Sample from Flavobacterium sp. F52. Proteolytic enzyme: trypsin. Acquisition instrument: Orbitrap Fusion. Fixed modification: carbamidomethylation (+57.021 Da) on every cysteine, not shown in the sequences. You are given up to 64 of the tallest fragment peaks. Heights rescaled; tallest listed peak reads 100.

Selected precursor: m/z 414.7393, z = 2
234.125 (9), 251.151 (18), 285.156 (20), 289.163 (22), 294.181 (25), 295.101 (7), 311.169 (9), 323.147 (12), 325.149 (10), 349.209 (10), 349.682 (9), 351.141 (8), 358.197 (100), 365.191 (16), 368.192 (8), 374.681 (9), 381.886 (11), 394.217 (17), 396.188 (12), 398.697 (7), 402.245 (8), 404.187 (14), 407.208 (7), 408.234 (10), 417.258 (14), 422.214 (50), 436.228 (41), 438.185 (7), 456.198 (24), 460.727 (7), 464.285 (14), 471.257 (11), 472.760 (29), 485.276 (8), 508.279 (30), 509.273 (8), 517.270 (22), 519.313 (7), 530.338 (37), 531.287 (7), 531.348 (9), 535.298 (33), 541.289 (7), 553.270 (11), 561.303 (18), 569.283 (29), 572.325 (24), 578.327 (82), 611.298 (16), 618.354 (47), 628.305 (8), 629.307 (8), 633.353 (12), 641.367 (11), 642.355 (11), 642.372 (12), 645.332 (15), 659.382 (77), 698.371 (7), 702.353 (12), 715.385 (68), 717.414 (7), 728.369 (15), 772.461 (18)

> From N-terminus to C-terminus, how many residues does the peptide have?
It contains 7 residues.

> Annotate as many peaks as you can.
y6++	358.197
y5	578.327
y6	715.385
internal HNAV	422.214
b4	436.228
b5	535.298
y2	294.181
internal NAV	285.156
b2	251.151
y5-NH3	561.303
b3	365.191
y4	464.285
internal HNA	323.147
a4	408.234
y6-NH3++	349.682

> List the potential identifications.
IHNAVFK (confidence 0.98)

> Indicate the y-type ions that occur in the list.
y2, y4, y5 and y6.

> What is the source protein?
Phosphoenolpyruvate carboxylase (SAMN02927916_1975, A0ABY0LN10, Flavobacterium anhuiense), residues 365 to 371; it is shared, with other genes numbering 2.